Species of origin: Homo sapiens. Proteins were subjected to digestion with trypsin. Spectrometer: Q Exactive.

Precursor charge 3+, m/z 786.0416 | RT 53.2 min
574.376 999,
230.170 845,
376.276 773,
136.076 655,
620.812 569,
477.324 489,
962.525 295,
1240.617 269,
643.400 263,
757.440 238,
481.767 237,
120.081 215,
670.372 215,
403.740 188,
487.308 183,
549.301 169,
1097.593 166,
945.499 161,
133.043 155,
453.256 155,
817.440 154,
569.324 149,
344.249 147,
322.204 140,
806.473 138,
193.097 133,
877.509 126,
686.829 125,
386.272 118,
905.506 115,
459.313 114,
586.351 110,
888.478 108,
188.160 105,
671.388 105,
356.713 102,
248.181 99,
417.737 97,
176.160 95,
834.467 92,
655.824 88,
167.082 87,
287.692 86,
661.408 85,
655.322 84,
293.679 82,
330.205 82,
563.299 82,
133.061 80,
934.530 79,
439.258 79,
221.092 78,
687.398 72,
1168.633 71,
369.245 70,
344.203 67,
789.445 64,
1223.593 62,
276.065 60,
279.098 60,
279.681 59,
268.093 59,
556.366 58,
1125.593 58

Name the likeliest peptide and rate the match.
1. (tmt)-RAETFAGYDC(cam)TNS(ph)PTK(tmt) (good, 95%)

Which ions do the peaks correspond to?
y1 376.276; y2 477.324; y3 574.376; y3(2+) 287.692; b1 386.272; b3 586.351; b3(2+) 293.679; b4 687.398; b4(2+) 344.203; b5 834.467; b5(2+) 417.737; b6 905.506; b6(2+) 453.256; b7 962.525; b7(2+) 481.767; b8 1125.593; b8(2+) 563.299; b9 1240.617; b9(2+) 620.812; y2-H2O 459.313; y3-H2O 556.366; y4-H3PO4 643.400; y4-H3PO4(2+) 322.204; y5-H3PO4 757.440; b3-NH3 569.324; b4-NH3 670.372; b5-NH3 817.440; b6-NH3 888.478; b7-NH3 945.499; b9-NH3 1223.593; a5 806.473; a6 877.509; a7 934.530; a8 1097.593; int. GY-CO 193.097; int. GY 221.092; int. DC(cam) 276.065; int. YD 279.098; Imm-F 120.081; Imm-C(cam) 133.043; Imm-Y 136.076; whole tag 230.170

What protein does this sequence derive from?
Rho guanine nucleotide exchange factor 18 (ARHGEF18, Q6ZSZ5), residues 909 to 924.